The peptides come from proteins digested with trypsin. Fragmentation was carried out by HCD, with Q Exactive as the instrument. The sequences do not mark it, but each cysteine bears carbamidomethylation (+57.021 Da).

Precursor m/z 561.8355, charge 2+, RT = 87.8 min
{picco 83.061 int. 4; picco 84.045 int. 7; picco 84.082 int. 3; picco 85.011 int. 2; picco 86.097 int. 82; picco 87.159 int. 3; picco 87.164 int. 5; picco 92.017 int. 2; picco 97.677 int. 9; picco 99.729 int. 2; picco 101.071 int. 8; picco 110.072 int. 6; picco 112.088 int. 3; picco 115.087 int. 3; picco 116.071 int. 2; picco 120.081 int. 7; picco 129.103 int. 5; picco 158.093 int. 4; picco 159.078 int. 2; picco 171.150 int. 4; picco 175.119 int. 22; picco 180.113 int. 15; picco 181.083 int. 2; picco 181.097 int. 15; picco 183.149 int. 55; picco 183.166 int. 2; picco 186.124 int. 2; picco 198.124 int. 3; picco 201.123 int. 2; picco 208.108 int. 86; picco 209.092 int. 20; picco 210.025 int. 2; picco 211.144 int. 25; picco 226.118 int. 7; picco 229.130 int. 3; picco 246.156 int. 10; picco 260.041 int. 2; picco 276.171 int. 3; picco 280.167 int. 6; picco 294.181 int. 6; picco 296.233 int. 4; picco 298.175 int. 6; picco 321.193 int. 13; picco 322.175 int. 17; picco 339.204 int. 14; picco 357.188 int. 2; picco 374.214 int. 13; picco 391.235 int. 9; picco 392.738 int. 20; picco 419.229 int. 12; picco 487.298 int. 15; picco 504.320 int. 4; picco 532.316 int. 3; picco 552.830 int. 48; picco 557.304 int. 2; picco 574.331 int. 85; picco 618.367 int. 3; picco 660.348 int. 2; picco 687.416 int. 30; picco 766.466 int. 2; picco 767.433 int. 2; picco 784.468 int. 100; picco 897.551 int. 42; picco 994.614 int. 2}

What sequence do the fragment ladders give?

Precursor m/z 561.8355 at 2+ works out to 1121.656 Da neutral mass.

For the y series, read from the C-terminus and start from water plus a proton (19.018):
y1 175.119: +156.101 = R
y2 246.156: +71.037 = A
y3 374.214: +128.058 = Q
y4 487.298: +113.084 = L/I
y5 574.331: +87.033 = S
y6 687.416: +113.085 = L/I
y7 784.468: +97.052 = P
y8 897.551: +113.083 = L/I
y9 994.614: +97.063 = P
The gap from the last y ion to the whole peptide (MH+) is 128.05, which corresponds to Q

The b-ion series, read from the N-terminus, with a start of 1.007 (one proton):
b2 226.118: +225.111 = tentatively P + Q, order unknown
b3 339.204: +113.086 = L/I

The peptide matched here is QPLPLSLQAR; its mass is calculated as 1121.656 Da. The ladders do not distinguish L from I.

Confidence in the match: confident
Marked peaks:
- y7, 784.468
- b2-H2O, 208.108
- y5, 574.331
- imm L/I, 86.097
- int(PL-CO), 183.149
- prec-H2O++, 552.830
- y8, 897.551
- y6, 687.416
- int(PL), 211.144
- y1, 175.119
- y7++, 392.738
- b2-NH3, 209.092
- b3-NH3, 322.175
- y4, 487.298
- b3, 339.204
- y3, 374.214
- b3-H2O, 321.193
- b4-NH3, 419.229
- y2, 246.156
- a1, 101.071
- imm Q-NH3, 84.045
- b2, 226.118
- int(PLS), 298.175
- int(PLS-H2O), 280.167
- y1-NH3, 158.093
- a2, 198.124
- imm R-NH3, 112.088
- y2-NH3, 229.130
- b5-NH3, 532.316
- b6-H2O, 618.367
- y9, 994.614
- y3-NH3, 357.188
- int(LS), 201.123
- y5-NH3, 557.304